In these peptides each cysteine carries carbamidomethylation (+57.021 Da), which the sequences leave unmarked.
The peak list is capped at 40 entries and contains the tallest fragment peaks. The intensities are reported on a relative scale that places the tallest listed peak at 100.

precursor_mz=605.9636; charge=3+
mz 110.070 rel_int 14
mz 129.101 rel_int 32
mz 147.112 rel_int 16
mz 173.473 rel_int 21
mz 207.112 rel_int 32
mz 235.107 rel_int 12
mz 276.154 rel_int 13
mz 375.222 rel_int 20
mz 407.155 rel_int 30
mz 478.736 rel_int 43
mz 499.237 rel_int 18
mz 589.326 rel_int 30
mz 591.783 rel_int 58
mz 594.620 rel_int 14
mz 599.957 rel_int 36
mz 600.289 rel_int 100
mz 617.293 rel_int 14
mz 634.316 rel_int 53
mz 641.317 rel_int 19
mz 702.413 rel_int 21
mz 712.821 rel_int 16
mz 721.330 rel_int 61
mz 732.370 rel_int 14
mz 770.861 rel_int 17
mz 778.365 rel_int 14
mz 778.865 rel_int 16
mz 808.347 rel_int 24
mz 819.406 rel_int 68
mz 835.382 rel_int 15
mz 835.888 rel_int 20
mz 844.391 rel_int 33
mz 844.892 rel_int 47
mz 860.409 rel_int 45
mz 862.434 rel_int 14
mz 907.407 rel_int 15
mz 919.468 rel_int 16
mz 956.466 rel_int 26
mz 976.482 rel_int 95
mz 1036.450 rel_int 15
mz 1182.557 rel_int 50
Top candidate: KDQYVPEHSELDVEK (almost certain, 99%)
Mods: none
Formula: C79H122N20O29
Calculated mass: 1814.8687 Da
Neutral mass: 1814.869 Da
Annotation: 110.070 is Imm-H | 129.101 is y(1)-H2O | 147.112 is y(1) | 276.154 is y(2) | 375.222 is y(3) | 407.155 is internal DQY | 478.736 is y(8)^2+ | 499.237 is b(8)^2+ | 591.783 is y(10)^2+ | 599.957 is parent-H2O^3+ | 600.289 is parent-NH3^3+ | 617.293 is b(5)-NH3 | 634.316 is b(5) | 641.317 is y(11)^2+ | 712.821 is b(12)-NH3^2+ | 721.330 is b(12)^2+ | 732.370 is y(6) | 770.861 is b(13)^2+ | 778.365 is y(13)-NH3^2+ | 778.865 is y(13)-NH3^2+ isotope | 819.406 is y(7) | 835.382 is b(14)^2+ | 835.888 is b(14)^2+ isotope | 844.391 is y(14)^2+ | 844.892 is y(14)^2+ isotope | 860.409 is b(7) | 956.466 is y(8) | 1182.557 is y(10)

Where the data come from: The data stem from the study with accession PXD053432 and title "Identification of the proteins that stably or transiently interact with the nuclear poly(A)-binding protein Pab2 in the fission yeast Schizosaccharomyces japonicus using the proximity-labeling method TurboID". In terms of species, the sample is from Schizosaccharomyces japonicus. The sample: material: vegetative cells; genotype: Pab2-TurboID fusion; treatment: bait: Pab2-TurboID proximity labeling; extract: streptavidin enrichment of biotinylated proteins. Proteins were subjected to digestion with trypsin. Acquired on Orbitrap Fusion with HCD.